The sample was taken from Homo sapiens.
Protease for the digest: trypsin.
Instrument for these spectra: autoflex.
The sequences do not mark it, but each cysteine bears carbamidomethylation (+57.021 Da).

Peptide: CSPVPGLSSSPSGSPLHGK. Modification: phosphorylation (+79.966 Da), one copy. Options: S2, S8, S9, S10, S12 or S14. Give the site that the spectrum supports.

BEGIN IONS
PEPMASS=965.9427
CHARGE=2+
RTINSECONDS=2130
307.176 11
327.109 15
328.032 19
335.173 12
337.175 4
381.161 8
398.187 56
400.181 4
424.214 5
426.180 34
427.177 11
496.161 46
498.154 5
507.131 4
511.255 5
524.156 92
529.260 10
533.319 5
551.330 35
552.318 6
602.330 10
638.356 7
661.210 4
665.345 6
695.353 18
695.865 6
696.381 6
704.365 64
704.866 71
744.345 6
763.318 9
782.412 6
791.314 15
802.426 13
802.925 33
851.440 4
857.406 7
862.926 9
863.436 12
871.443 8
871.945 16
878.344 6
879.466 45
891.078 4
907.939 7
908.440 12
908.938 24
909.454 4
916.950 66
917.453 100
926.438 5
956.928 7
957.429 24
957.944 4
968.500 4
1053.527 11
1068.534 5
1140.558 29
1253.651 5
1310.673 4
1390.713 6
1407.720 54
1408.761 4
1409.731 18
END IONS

Site = S2; peptide = CS(ph)PVPGLSSSPSGSPLHGK. S2, not S8, is consistent with b(4) at 524.156, y(15)(2+) at 704.365 and y(15) at 1407.720. What is seen for b(4) at 524.156, y(15)(2+) at 704.365 and y(15) at 1407.720 fits S2 and does not fit S9. The ions b(4) at 524.156, y(15)(2+) at 704.365 and y(15) at 1407.720 fit S2 and not S10.

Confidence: near certain
Fragment matches: 327.109 b(3)-H3PO4, 328.032 b(2), 426.180 b(4)-H3PO4, 496.161 a(4), 524.156 b(4), 529.260 int. PGLSSS, 551.330 y(5), 638.356 y(6), 695.353 y(15)-H2O(2+), 704.365 y(15)(2+), 704.866 y(15)(2+) iso1, 763.318 a(7), 782.412 y(8), 791.314 b(7), 802.426 y(17)(2+), 878.344 b(8), 879.466 y(9), 916.950 prec-H3PO4(2+), 917.453 prec-H3PO4(2+) iso1, 956.928 prec-H2O(2+), 957.429 prec-NH3(2+), 1053.527 y(11), 1140.558 y(12), 1253.651 y(13), 1310.673 y(14), 1390.713 y(15)-NH3, 1407.720 y(15)